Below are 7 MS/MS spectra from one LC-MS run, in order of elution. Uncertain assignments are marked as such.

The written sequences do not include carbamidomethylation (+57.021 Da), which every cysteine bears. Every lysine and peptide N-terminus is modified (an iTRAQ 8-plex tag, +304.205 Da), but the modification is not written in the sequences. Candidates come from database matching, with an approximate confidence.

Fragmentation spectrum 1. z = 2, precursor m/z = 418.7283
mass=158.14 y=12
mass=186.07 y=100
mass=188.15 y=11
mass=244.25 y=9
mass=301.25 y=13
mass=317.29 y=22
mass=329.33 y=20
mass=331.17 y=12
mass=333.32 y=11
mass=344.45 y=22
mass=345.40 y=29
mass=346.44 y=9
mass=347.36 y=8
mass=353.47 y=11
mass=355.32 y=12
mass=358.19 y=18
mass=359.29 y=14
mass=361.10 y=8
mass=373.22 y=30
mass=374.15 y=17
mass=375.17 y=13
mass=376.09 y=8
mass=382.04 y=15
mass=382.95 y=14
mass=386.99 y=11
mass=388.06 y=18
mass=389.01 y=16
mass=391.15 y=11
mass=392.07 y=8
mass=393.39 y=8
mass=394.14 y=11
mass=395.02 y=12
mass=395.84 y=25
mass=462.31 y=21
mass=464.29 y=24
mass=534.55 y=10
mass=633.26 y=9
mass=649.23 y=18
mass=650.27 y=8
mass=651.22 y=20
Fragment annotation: no ion series assigned
Interpretation: not identified

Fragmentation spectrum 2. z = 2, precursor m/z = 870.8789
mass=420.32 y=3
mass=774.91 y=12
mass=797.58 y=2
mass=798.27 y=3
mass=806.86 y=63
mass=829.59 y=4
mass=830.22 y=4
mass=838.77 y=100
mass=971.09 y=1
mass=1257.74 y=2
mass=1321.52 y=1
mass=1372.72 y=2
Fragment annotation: no ion series assigned
Interpretation: not identified

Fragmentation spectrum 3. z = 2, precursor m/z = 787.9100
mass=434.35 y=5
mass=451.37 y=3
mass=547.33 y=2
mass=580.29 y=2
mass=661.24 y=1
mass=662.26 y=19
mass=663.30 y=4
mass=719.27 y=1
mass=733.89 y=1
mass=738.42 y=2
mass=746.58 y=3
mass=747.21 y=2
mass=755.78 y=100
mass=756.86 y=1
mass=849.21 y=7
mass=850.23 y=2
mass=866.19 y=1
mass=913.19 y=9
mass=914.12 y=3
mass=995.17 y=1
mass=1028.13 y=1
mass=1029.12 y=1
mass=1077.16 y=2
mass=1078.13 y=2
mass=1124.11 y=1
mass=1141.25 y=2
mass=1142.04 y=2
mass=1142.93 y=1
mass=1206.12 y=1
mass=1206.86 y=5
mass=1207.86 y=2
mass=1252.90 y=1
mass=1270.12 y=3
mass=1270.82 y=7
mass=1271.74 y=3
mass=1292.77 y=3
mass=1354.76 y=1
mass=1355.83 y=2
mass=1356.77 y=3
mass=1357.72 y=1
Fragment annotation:
y1 +K	451.37
y5	913.19
b2 +EL	547.33
b3 +D	662.26
b3 isotope	663.30
y5 isotope	914.12
Interpretation: ELDGM[+15.9949]EEK
Confidence: fairly high
Elemental formula: C52[13C]14H111N15[15N]2O24S
Calculated monoisotopic mass: 1573.8119 Da
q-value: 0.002

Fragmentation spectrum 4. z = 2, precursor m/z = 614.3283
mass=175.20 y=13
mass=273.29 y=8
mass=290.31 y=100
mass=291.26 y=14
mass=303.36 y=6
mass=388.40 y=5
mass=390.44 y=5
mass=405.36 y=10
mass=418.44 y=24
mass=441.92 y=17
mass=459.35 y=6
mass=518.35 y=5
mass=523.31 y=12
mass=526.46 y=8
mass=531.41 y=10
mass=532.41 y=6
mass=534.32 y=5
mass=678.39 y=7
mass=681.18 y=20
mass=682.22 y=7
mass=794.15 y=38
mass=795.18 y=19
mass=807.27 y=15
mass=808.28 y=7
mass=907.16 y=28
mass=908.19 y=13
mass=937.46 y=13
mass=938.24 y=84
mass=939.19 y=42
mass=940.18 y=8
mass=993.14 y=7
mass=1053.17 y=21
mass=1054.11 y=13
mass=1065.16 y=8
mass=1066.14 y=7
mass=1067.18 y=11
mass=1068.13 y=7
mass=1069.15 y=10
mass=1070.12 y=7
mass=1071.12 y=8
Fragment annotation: no ion series assigned
Interpretation: no reliable match

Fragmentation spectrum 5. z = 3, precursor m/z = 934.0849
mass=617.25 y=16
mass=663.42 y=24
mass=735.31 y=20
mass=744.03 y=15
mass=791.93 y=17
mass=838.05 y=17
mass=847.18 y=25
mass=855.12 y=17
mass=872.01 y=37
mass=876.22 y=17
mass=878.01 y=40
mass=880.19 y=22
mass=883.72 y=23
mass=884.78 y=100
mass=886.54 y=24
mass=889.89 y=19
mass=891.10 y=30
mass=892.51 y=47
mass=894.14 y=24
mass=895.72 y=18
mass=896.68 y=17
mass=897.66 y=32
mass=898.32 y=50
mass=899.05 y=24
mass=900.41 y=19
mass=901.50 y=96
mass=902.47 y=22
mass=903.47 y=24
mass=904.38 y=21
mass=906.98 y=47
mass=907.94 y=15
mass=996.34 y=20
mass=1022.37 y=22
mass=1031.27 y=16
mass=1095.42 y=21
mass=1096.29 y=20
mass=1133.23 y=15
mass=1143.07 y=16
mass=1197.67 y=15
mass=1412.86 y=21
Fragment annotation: no ion series assigned
Interpretation: none found

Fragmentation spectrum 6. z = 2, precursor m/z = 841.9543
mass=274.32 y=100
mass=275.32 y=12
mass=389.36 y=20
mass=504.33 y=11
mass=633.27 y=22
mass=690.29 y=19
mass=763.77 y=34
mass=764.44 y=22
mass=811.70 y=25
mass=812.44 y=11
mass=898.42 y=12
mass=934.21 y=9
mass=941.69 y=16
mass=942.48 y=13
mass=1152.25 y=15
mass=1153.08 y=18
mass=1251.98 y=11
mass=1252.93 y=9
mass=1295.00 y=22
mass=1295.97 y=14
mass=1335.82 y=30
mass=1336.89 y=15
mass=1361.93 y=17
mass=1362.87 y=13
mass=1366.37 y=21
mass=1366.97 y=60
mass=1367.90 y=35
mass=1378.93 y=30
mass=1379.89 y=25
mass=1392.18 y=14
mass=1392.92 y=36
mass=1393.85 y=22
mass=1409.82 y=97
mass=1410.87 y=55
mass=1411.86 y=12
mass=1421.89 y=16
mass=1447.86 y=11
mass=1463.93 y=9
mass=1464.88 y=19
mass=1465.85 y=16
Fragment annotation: no ion series assigned
Interpretation: no reliable match

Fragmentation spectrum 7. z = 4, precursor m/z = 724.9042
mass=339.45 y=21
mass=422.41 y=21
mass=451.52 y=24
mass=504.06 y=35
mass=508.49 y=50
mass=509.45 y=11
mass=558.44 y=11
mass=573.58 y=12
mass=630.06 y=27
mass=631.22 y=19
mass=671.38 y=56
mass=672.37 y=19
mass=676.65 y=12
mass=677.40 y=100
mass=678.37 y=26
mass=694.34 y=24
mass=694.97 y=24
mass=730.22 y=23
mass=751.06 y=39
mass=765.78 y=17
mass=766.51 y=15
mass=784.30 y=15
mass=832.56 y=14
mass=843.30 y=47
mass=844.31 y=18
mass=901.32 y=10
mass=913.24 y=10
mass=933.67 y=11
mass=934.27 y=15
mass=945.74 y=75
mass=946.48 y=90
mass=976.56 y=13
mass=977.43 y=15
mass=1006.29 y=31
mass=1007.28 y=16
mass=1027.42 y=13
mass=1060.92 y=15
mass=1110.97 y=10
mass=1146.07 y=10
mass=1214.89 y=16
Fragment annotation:
y3 +PEK	677.40
y15^2+	946.48
y16^2+ +Y	1027.42
b4	730.22
b5 +L	843.30
b6 +Y	1006.29
b11^2+	765.78
b17^2+	1060.92
b18^2+ +V	1110.97
y3 isotope	678.37
b5 isotope	844.31
b6 isotope	1007.28
Interpretation: NPDVLYPSLNIGSFDLAVPEK
Confidence: fairly high
Elemental formula: C119[13C]14H210N30[15N]2O39
Calculated monoisotopic mass: 2895.5843 Da
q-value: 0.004

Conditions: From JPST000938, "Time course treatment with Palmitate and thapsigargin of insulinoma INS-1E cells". Species of origin: Rattus rattus. Conditions of this sample: material: INS-1E insulinoma cells; strain: INS-1E. The peptides result from digestion with trypsin. The peptide ions were fragmented by CID; the mass spectrometer was LTQ Orbitrap Velos. Fragment masses are of low resolution, good to about 0.5 m/z.